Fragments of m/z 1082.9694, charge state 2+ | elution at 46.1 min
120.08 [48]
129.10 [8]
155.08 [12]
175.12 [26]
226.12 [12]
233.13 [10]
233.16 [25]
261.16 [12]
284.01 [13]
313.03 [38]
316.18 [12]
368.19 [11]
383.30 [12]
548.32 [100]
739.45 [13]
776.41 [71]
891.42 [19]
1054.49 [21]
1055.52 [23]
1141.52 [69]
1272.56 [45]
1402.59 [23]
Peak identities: y1 = 175.12 | y4 = 548.32 | y6 = 776.41 | y7 = 891.42 | y8 = 1054.49 | y9 = 1141.52 | y10 = 1272.56 | b2 = 261.16 | a2 = 233.16 | imm F = 120.08
First choice: FLGSNDEEMSYDNNPYIR at M+1, probable, 90%
Mods: none; Molecular formula: C93H134N24O34S; Intensity explained: 70%; Cleavages seen: 8 of 17; Source protein: Collagen alpha-1(V) chain (COL5A1, P20908); Position in protein: 1766-1783; Stretches of unproven order: F1-L2, G3-E8, P15-I17

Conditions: The sample was sourced from Homo sapiens. Peptides were produced with trypsin as the protease. Fragment ions were generated by HCD.